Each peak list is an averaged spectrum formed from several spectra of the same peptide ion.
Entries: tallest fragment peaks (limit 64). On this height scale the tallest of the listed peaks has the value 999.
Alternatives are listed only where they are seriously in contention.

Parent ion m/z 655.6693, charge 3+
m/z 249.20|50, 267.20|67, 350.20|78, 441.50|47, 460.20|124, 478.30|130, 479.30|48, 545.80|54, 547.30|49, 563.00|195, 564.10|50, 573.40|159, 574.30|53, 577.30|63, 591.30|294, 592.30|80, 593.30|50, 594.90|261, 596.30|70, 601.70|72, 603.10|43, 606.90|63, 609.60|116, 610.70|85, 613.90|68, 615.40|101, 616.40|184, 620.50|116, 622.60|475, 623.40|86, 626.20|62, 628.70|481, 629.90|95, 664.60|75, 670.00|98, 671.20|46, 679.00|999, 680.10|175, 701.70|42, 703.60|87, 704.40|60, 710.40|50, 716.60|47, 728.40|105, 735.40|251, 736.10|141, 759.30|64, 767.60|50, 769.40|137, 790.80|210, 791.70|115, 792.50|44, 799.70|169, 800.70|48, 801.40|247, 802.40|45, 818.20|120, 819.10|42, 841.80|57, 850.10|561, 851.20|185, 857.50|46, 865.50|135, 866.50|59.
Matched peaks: y6 = 728.40, y7 +H = 865.50, y10 2+ +PLL = 594.90, y12 2+ +PA = 679.00, y13 2+ +L = 735.40, y14 2+ +Q = 799.70, y15 2+ +T = 850.10, b2 +EH = 267.20, y6-H2O = 710.40, b3-H2O = 350.20, b4-H2O = 478.30, b5-H2O = 591.30, b5-H2O iso1 = 592.30, y7 iso1 = 866.50
Matches:
* EHTQLPAPLLHSTVM(ox)M(ox)K, near certain
Modified residues: oxidation on M15 and oxidation on M16; Chemical formula: C85H141N23O26S2; Bond coverage: 7 of 16; Source protein: Intermembrane phospholipid transport system ATP-binding protein MlaF (mlaF, P63386); Residues: 112-128; Species: Escherichia coli; Order taken from the database: E1-H2, P6-A7, P8-L10, S12-K17

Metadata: The sample analysed here came from Escherichia coli. Frag. method: CID. Fragment m/z values are accurate only to about 0.5.